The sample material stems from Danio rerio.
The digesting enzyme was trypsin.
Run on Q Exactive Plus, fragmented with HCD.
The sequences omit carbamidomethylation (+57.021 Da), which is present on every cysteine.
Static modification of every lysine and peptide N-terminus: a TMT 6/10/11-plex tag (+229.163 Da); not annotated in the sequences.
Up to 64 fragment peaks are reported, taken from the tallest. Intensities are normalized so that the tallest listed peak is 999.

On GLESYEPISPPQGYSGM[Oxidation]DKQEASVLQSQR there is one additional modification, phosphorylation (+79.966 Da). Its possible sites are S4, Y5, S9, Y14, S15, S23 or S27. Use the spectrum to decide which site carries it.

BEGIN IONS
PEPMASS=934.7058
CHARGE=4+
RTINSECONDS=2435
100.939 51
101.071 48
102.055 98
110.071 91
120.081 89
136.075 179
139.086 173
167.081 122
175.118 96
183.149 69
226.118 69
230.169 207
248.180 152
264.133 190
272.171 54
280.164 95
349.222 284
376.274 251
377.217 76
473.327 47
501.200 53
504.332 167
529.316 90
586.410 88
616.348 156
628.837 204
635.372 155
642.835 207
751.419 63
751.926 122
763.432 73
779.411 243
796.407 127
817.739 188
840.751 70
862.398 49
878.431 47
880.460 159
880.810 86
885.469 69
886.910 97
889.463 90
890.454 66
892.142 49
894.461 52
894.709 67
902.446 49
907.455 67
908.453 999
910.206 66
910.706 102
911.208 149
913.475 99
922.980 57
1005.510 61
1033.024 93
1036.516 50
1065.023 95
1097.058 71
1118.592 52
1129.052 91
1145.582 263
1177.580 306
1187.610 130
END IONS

Localized to S9: GLESYEPIS[Phospho]PPQGYSGM[Oxidation]DKQEASVLQSQR. The site that agrees with b(5) at 779.411, b(6) at 908.453 and b(7) at 1005.510 is S9 and not Y5. Judged by b(4) at 616.348, b(5) at 779.411 and b(6) at 908.453, the fit is to S9 and not to S4. There is a fit between y(20) 3+ at 817.739, y(17) 2+ at 1065.023 and y(19) 2+ at 1177.580 and S9, and none between y(20) 3+ at 817.739, y(17) 2+ at 1065.023 and y(19) 2+ at 1177.580 and Y14.

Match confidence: 0.99
Explained peaks: 908.453 is b(6); 1177.580 is y(19) 2+; 1145.582 is y(10); 779.411 is b(5); 230.169 is intact tag; 817.739 is y(20) 3+; 136.075 is imm. Y; 880.460 is a(6); 616.348 is b(4); 1187.610 is b(9)-H3PO4; 751.926 is y(11) 2+; 102.055 is imm. E; 175.118 is y(1); 1065.023 is y(17) 2+; 1033.024 is y(17)-CH4SO 2+; 1129.052 is y(18) 2+; 529.316 is b(3); 1097.058 is y(18)-CH4SO 2+; 226.118 is PQ internal; 910.206 is precursor-H3PO4 4+; 751.419 is a(5); 1005.510 is b(7); 1118.592 is b(8); 1036.516 is y(16) 2+; 101.071 is imm. Q